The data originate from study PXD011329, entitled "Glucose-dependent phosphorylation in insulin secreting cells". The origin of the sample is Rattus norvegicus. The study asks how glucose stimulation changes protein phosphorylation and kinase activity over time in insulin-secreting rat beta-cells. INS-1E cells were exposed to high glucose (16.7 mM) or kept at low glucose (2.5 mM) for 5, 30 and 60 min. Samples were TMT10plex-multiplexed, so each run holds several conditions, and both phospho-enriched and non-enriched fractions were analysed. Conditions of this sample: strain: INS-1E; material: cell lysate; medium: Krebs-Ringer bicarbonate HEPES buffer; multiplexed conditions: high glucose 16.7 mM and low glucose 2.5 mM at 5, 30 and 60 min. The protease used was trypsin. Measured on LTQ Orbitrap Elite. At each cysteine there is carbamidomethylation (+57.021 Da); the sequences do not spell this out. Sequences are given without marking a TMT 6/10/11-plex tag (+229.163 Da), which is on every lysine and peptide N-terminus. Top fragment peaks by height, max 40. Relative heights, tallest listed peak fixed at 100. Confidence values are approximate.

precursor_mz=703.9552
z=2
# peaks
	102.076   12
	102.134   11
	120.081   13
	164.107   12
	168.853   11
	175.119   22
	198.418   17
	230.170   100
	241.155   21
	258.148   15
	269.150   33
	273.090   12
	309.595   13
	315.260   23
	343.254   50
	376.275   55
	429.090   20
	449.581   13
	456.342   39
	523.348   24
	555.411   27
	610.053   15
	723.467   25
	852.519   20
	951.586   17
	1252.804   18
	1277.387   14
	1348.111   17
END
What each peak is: y1 (376.275) | y2 (523.348) | y4 (723.467) | y5 (852.519) | y6 (951.586) | b1 (343.254) | b2 (456.342) | b3 (555.411) | a1 (315.260) | Imm-F (120.081) | whole tag (230.170)
Assignment: LLVESLFK 99%
Theoretical neutral mass: 1405.8950 Da | Species: Rattus norvegicus | Observed mass: 1405.896 Da | Residues the ladder does not order: S5-L6